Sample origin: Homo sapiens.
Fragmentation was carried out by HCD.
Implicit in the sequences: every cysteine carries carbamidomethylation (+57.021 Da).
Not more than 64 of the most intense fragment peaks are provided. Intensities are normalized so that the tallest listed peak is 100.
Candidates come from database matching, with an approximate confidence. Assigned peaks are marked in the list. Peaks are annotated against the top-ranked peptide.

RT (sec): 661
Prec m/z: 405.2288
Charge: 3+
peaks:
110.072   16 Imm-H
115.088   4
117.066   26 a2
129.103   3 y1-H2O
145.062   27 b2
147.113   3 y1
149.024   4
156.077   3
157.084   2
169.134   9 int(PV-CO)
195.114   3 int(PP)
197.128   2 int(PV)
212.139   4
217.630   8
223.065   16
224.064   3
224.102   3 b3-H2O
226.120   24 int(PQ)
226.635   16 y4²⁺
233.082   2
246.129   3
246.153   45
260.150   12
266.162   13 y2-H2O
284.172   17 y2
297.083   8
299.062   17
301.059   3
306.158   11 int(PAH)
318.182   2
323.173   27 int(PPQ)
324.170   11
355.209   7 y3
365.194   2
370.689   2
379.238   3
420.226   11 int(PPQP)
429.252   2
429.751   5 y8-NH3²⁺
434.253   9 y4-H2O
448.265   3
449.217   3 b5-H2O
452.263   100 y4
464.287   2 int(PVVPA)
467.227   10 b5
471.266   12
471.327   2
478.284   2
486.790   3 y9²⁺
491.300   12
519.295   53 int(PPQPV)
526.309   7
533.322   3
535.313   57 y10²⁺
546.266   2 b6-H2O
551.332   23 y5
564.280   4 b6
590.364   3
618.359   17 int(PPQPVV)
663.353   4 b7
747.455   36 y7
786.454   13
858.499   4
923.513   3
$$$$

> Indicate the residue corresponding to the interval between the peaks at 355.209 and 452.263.
Gap 97.054: proline (P), residue mass 97.053.

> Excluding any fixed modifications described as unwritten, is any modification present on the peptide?
No, there is none to report.

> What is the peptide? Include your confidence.
GSPPQPVVPAHK (confidence 99%)

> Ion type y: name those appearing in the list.
y1, y2, y3, y4, y5, y7, y9 and y10.

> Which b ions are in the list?
b2, b5, b6 and b7.